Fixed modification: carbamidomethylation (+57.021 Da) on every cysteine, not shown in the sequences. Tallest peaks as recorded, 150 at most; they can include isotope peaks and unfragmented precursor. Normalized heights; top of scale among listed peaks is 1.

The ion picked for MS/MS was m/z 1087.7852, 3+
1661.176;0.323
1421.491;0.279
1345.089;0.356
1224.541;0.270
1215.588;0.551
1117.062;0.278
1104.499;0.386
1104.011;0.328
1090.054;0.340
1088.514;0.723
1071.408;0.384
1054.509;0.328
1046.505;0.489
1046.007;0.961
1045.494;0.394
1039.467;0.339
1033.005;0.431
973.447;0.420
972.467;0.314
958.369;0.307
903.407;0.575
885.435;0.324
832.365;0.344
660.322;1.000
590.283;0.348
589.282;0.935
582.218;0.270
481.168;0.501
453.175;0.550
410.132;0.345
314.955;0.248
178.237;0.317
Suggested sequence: EGDGS(ph)ATTDAAPATS(ph)PKAEEPSKAGDAPSEEK
Match confidence: 30%
Next best: EGDGSAT(ph)TDAAPATS(ph)PKAEEPSKAGDAPSEEK (10%); EGDGSATT(ph)DAAPATS(ph)PKAEEPSKAGDAPSEEK (10%); EGDGS(ph)ATTDAAPAT(ph)SPKAEEPSKAGDAPSEEK (5%); none of these (45%)
Too few site-determining ions to place the modification firmly.
Peak assignments (top candidate): 660.32 y6, 589.28 y5, 903.41 y9, 1215.59 y12, 590.28 y5 13C, 832.37 y8, 1054.51 y21-H3PO4^2, 885.44 y17^2, 958.37 b11-H3PO4

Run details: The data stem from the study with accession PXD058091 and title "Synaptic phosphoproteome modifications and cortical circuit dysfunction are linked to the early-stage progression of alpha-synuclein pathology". Species: Mus musculus. The sample: strain: C57; material: sensorimotor cortex homogenate; treatment: alpha-synuclein preformed fibrils; time: 3 months post-injection; extract: phosphopeptide enrichment (PolyMAC). The peptides result from digestion with trypsin. How were the spectra acquired? On Orbitrap Fusion Lumos, using HCD.